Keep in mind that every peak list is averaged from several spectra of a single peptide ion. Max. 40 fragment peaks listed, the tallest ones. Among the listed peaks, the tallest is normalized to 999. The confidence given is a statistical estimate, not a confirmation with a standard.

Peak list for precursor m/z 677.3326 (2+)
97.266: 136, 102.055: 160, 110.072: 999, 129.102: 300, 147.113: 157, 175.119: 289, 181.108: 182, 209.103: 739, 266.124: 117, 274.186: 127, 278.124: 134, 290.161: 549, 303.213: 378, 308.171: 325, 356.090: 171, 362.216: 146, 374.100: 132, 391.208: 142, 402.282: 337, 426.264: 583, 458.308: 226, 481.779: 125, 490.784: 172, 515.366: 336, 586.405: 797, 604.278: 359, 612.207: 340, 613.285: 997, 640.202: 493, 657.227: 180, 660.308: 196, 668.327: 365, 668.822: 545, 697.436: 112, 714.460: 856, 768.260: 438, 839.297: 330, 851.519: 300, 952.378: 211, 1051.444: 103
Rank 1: C(pyrocam)TEEHQAIVRK
Probability: 0.99
Runners-up: none close
Monoisotopic mass: 1352.6507 Da
Share of listed intensity explained: 68%
Peaks accounted for: Imm-E 102.055; Imm-H 110.072; y1-H2O 129.102; y1 147.113; int(HQ) 266.124; y2 303.213; b3-H2O 356.090; b3 374.100; y3 402.282; y7++ 426.264; y8-H2O++ 481.779; y8++ 490.784; y4 515.366; y5 586.405; b10++ 604.278; a5 612.207; b5 640.202; p-H2O++ 668.327; p-NH3++ 668.822; y6-NH3 697.436; y6 714.460; b6 768.260; b7 839.297; y7 851.519; b8 952.378; b9 1051.444

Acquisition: The sample derives from Escherichia coli. Fragmentation | HCD.